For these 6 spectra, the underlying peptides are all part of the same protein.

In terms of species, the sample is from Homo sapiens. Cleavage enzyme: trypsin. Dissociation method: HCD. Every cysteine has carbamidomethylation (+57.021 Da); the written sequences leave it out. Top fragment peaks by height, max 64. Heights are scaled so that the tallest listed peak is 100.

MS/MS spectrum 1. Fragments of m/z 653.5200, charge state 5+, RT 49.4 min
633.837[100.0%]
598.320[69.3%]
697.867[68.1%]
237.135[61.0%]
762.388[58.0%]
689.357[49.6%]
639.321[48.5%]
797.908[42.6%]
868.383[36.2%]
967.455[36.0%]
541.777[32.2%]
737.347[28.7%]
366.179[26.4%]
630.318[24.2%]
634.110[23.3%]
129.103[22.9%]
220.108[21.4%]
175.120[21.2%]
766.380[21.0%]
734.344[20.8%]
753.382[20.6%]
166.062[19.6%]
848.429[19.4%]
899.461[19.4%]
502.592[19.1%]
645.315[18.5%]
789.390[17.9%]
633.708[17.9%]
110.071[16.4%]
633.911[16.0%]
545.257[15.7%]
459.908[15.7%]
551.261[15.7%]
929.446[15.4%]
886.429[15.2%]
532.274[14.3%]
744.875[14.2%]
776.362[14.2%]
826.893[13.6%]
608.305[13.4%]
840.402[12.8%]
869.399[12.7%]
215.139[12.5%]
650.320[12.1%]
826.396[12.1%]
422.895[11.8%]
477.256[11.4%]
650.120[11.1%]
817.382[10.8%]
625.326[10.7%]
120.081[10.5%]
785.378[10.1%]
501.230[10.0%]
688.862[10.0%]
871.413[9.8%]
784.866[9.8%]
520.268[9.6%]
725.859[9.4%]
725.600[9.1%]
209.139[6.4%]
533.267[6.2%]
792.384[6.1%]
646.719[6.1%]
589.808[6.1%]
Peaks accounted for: imm H (110.071) | y1+ (175.120) | a2+ (209.139) | b2+ (237.135) | b3+ (366.179) | y10+++ (422.895) | y7++ (477.256) | internal KDQE (501.230) | y13+++ (532.274) | y8-NH3++ (533.267) | y8++ (541.777) | y9-NH3++ (589.808) | y9++ (598.320) | b5+ (608.305) | y10-NH3++ (625.326) | y26^5 (633.708) | y10++ (633.837) | y26^5 isotope (633.911) | y26^5 2nd isotope (634.110) | precursor-NH3^5 (650.120) | precursor-NH3^5 isotope (650.320) | y11-H2O++ (688.862) | y11-NH3++ (689.357) | y11++ (697.867) | b12++ (734.344) | b6+ (737.347) | y12-H2O++ (753.382) | y12++ (762.388) | y19+++ (766.380) | b13-NH3++ (776.362) | b13++ (784.866) | y13-NH3++ (789.390) | y13++ (797.908) | y14++ (848.429) | b7+ (868.383) | b8+ (967.455)
Likeliest peptide: VHELEEMVKDQETTAEQALEEEARRHR (99%)

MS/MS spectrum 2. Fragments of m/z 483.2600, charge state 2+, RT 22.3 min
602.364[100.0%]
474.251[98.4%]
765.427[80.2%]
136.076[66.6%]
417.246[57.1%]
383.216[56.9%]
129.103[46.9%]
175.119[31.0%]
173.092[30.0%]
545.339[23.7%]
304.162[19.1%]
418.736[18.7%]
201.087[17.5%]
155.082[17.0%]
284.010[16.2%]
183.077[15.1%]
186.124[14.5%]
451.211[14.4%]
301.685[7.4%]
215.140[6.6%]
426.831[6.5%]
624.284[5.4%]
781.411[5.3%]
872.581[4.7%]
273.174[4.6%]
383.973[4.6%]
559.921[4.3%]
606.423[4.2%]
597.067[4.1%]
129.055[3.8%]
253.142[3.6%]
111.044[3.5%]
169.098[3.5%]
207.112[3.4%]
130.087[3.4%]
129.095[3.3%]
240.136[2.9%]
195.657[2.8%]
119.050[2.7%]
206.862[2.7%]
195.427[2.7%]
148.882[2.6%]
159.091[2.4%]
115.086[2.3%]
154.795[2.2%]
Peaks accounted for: imm Y (136.076) | a2+ (173.092) | y1+ (175.119) | b2-H2O+ (183.077) | internal GK (186.124) | b2+ (201.087) | y4++ (273.174) | y5++ (301.685) | y2+ (304.162) | y6++ (383.216) | y3+ (417.246) | y7++ (418.736) | precursor-H2O++ (474.251) | y4+ (545.339) | y5+ (602.364) | y6+ (765.427)
Likeliest peptide: EAYGKLER (90%)

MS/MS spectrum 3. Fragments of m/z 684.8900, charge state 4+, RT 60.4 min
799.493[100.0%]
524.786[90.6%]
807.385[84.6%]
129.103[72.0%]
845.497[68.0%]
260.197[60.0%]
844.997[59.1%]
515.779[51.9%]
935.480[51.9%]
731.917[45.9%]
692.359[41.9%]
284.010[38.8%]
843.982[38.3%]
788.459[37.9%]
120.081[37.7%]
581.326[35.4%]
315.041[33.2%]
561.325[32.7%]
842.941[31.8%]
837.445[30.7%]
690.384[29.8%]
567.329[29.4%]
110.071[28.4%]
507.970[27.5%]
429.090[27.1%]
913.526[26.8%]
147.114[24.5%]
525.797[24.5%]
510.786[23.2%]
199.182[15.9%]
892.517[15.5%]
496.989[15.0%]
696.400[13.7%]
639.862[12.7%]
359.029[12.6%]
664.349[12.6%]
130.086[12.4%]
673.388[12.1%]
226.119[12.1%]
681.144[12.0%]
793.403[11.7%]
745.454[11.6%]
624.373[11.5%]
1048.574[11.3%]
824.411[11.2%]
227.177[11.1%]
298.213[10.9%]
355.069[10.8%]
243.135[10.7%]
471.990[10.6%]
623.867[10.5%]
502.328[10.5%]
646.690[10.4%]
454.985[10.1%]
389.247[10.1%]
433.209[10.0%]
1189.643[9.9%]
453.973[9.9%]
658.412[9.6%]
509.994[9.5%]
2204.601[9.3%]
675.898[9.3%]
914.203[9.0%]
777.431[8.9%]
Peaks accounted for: imm H (110.071) | y1-H2O+ (129.103) | y1-NH3+ (130.086) | y1+ (147.114) | internal II-CO (199.182) | internal II (227.177) | internal LE (243.135) | y2+ (260.197) | internal ILA (298.213) | y4+ (502.328) | b8-H2O++ (515.779) | b8++ (524.786) | y9++ (525.797) | b4+ (561.325) | b9++ (581.326) | y11++ (639.862) | b16+++ (646.690) | b11++ (673.388) | b5+ (692.359) | y12++ (696.400) | y13++ (731.917) | y14++ (788.459) | y7+ (799.493) | b6+ (807.385) | b14++ (843.982) | y15++ (844.997) | y15++ isotope (845.497) | y8+ (913.526) | b7+ (935.480) | b8+ (1048.574)
Likeliest peptide: LRQYMDKIILAILDHNPSILEIK (99%)

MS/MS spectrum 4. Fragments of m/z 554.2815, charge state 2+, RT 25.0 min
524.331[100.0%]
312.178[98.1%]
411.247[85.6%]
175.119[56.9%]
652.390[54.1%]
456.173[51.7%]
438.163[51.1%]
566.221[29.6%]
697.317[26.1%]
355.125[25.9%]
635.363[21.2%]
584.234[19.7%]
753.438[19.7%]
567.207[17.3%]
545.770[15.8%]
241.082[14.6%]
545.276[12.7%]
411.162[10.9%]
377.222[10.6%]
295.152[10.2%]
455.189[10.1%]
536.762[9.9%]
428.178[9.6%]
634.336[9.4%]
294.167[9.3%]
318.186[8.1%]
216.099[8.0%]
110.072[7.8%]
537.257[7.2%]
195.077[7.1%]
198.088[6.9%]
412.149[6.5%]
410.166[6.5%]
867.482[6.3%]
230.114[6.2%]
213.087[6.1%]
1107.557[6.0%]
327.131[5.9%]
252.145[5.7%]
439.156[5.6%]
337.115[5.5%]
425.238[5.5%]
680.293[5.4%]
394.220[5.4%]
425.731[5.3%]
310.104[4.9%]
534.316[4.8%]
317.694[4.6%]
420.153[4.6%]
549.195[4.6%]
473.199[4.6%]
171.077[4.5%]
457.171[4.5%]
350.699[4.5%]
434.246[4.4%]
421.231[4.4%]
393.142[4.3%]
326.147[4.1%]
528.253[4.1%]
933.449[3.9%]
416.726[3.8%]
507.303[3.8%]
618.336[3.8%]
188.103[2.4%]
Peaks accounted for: imm H (110.072) | y1+ (175.119) | internal NT-CO (188.103) | internal NT-H2O (198.088) | a2+ (213.087) | internal NT (216.099) | internal TQ (230.114) | b2+ (241.082) | y2-H2O+ (294.167) | y2-NH3+ (295.152) | y2+ (312.178) | y5-NH3++ (318.186) | a3+ (327.131) | b3-H2O+ (337.115) | b3+ (355.125) | y6++ (377.222) | y3-NH3+ (394.220) | y3+ (411.247) | y7-H2O++ (425.238) | y7-NH3++ (425.731) | a4+ (428.178) | y7++ (434.246) | b4-H2O+ (438.163) | b4+ (456.173) | internal ENTQ (473.199) | y4-NH3+ (507.303) | y4+ (524.331) | precursor-H2O++ (545.276) | precursor-NH3++ (545.770) | b5-H2O+ (566.221) | b5-NH3+ (567.207) | b5+ (584.234) | y5-NH3+ (635.363) | y5+ (652.390) | b6-NH3+ (680.293) | b6+ (697.317) | y6+ (753.438) | y7+ (867.482) | b8+ (933.449) | precursor+ (1107.557)
Likeliest peptide: (-17.03)-QENTQLVHR (99%)

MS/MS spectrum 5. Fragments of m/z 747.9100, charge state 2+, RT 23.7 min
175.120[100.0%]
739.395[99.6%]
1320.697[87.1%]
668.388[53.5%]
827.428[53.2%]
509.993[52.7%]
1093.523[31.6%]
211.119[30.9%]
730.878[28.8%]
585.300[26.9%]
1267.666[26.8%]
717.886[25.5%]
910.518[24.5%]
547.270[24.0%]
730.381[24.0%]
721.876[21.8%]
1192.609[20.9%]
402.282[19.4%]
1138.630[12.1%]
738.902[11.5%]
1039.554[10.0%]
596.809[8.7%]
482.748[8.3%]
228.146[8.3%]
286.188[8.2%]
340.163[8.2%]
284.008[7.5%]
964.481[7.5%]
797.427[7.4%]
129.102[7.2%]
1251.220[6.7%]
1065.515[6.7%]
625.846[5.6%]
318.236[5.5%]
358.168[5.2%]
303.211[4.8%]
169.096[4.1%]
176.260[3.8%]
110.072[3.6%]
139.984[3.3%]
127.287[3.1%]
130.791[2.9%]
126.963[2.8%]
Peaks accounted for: imm H (110.072) | y1+ (175.120) | b2-NH3+ (211.119) | b2+ (228.146) | y2-NH3+ (286.188) | y2+ (303.211) | b3-NH3+ (340.163) | y3+ (402.282) | b8++ (482.748) | b9++ (547.270) | b5+ (585.300) | b10++ (596.809) | y5+ (668.388) | precursor-H2O++ (738.902) | precursor-NH3++ (739.395) | y6+ (797.427) | b7+ (827.428) | y7+ (910.518) | b8+ (964.481) | y8+ (1039.554) | b9+ (1093.523) | y9+ (1138.630) | b10+ (1192.609) | y10+ (1267.666) | b11+ (1320.697)
Likeliest peptide: AREVELEHEVKR (99%)

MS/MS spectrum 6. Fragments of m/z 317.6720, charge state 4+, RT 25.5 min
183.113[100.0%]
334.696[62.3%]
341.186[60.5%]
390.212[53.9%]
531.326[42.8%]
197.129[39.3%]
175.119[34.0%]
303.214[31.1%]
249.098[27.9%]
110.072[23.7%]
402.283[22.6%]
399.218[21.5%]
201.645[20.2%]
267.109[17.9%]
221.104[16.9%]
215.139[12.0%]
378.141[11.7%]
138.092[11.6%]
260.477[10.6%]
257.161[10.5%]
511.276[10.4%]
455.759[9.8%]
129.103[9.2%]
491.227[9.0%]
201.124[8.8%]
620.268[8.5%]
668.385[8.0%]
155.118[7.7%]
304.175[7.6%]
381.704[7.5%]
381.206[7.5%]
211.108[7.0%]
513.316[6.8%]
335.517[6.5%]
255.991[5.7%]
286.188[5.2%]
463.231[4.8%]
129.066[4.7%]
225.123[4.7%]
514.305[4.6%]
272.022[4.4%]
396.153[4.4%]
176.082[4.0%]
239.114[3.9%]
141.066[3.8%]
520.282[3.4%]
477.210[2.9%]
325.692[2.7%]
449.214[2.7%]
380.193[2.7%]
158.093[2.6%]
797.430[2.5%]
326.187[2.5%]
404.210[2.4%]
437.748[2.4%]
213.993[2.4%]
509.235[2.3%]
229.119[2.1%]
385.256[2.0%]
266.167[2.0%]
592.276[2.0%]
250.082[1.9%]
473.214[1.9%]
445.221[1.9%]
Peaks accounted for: imm H (110.072) | y1-NH3+ (158.093) | y1+ (175.119) | a2+ (201.124) | y3++ (201.645) | b2-H2O+ (211.108) | b2+ (229.119) | internal EH-CO (239.114) | internal EH-H2O (249.098) | y4-H2O++ (257.161) | y4++ (266.167) | internal EH (267.109) | y2-NH3+ (286.188) | y2+ (303.214) | y7+++ (304.175) | y5-H2O++ (325.692) | y5-NH3++ (326.187) | y5++ (334.696) | internal EHE-H2O (378.141) | internal LEH (380.193) | y3-NH3+ (385.256) | y6-H2O++ (390.212) | internal EHE (396.153) | y6++ (399.218) | y3+ (402.283) | y7++ (455.759) | internal ELEH (509.235) | y8-H2O++ (511.276) | y4-H2O+ (513.316) | y4-NH3+ (514.305) | y8++ (520.282) | y4+ (531.326) | y5+ (668.385) | y6+ (797.430)
Likeliest peptide: EVELEHEVKR (99%)

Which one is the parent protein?
Rab11 family-interacting protein 4 (RAB11FIP4, Q86YS3).

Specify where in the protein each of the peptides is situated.
QENTQLVHR (370-378), VHELEEMVKDQETTAEQALEEEARRHR (379-405), EAYGKLER (406-413), AREVELEHEVKR (537-548), EVELEHEVKR (539-548), LRQYMDKIILAILDHNPSILEIK (614-636).

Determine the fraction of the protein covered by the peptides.
Residue count: 79 covered of 637 total (12%).